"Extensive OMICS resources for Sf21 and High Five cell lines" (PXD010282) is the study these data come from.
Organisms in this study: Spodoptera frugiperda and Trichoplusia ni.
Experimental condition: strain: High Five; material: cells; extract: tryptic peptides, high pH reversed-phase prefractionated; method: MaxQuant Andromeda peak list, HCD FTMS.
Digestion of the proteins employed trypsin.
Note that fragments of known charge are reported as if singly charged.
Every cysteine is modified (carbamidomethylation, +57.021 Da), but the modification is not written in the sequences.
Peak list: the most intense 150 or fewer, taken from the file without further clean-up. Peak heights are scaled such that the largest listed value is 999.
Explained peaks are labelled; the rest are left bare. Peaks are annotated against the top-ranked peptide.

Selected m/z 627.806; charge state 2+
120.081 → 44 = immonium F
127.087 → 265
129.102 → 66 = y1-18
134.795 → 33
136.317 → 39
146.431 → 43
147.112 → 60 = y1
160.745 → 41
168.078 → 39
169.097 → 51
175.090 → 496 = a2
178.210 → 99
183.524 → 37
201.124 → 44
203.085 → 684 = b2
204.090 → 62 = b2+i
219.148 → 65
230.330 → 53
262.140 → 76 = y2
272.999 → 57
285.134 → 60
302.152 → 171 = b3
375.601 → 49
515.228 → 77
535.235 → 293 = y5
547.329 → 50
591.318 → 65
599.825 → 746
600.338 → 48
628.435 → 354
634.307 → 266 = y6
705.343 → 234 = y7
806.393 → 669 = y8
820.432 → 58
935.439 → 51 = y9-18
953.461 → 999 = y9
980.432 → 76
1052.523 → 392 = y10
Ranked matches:
1) AMVFTAVGTDDK [99%]
Modified residues: none
Backbone bonds with an ion: 8 of 11
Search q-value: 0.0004
From protein: Bleomycin hydrolase (LOC113502864, A0A7E5WI75)
Residues: 399-410
Order not fixed by the main ion series: A1-M2, G8-D10